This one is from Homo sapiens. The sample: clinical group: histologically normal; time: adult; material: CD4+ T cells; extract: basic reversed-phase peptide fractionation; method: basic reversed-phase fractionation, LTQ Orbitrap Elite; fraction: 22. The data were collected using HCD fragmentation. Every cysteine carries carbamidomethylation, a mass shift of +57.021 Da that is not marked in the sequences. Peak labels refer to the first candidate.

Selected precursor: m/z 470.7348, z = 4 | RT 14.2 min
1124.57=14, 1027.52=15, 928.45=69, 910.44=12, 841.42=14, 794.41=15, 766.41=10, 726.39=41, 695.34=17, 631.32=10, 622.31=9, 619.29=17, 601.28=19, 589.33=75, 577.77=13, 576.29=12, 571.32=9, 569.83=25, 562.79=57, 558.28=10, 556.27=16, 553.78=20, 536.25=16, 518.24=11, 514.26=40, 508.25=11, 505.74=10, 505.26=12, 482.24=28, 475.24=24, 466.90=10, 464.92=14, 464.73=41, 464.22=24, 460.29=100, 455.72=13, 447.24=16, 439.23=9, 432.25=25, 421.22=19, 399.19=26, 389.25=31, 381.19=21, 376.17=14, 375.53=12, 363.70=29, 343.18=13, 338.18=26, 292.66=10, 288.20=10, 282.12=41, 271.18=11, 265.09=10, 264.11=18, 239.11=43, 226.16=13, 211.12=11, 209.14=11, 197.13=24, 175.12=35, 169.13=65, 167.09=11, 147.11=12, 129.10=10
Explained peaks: 175.12 y1 | 288.20 y2 | 389.25 y3 | 460.29 y4 | 589.33 y5 | 726.39 y6 | 363.70 y6++ | 841.42 y7 | 928.45 y8 | 464.73 y8++ | 1027.52 y9 | 514.26 y9++ | 343.18 y9+++ | 1124.57 y10 | 562.79 y10++ | 375.53 y10+++ | 631.32 y11++ | 466.90 y12+++ | 282.12 b2 | 381.19 b3 | 482.24 b4 | 619.29 b5 | 577.77 b10++ | 271.18 y2-NH3 | 571.32 y5-H2O | 910.44 y8-H2O | 455.72 y8-H2O++ | 505.26 y9-H2O++ | 553.78 y10-H2O++ | 622.31 y11-H2O++ | 264.11 b2-H2O | 464.22 b4-H2O | 601.28 b5-H2O | 169.13 int(PV-CO) | 197.13 int(PV) | 211.12 int(TH-CO) | 239.11 int(TH) | 338.18 int(HVT) | 376.17 int(THH) | 399.19 int(PVSD) | 421.22 int(HPVS) | 475.24 int(HVTH) | 536.25 int(PVSDH)
Peptide candidates:
#1 (carb)-THVTHHPVSDHEATLR | very high
Modifications: carbamylation on the N-terminus
Calculated monoisotopic mass: 1878.9085 Da
Precursor mass error: +0.8 ppm
Intensity explained: 81%
Precursor neutral mass: 1878.910 Da
Residues whose order the peaks leave open: T1-H2